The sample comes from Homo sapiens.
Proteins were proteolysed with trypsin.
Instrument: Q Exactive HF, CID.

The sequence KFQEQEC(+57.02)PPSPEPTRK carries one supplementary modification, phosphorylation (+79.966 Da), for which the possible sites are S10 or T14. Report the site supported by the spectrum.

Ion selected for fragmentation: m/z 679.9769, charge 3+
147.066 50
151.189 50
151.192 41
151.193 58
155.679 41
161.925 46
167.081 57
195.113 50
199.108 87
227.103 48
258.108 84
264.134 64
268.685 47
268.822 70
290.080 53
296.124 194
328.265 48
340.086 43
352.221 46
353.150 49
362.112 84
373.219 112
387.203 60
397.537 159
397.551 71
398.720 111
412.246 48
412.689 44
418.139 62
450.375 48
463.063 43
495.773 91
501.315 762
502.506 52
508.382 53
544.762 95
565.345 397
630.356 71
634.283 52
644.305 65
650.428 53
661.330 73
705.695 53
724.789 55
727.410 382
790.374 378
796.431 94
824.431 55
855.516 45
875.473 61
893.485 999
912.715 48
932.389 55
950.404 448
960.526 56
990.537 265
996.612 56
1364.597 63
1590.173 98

Assigned site S10: KFQEQEC(+57.02)PPS(+79.97)PEPTRK. Modification at S10 explains y4 at 501.315, y5 at 630.356 and y6 at 727.410; modification at T14 does not.

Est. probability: 99%
Ion assignments:
| m/z | ion |
|---|---|
| 893.485 | y8-H3PO4 |
| 501.315 | y4 |
| 950.404 | b7 |
| 727.410 | y6 |
| 790.374 | b6 |
| 990.537 | y9-H3PO4 |
| 398.720 | y7-H3PO4(2+) |
| 544.762 | y9(2+) |
| 796.431 | y7-H3PO4 |
| 495.773 | y9-H3PO4(2+) |
| 199.108 | int. PT |
| 362.112 | int. PPS(+79.97) |
| 258.108 | int. QE |
| 661.330 | b5 |
| 630.356 | y5 |
| 644.305 | b5-NH3 |
| 418.139 | int. QEC(+57.02) |
| 387.203 | b3-NH3 |
| 932.389 | b7-H2O |
| 290.080 | int. EC(+57.02) |
| 195.113 | int. PP |
| 227.103 | int. PE |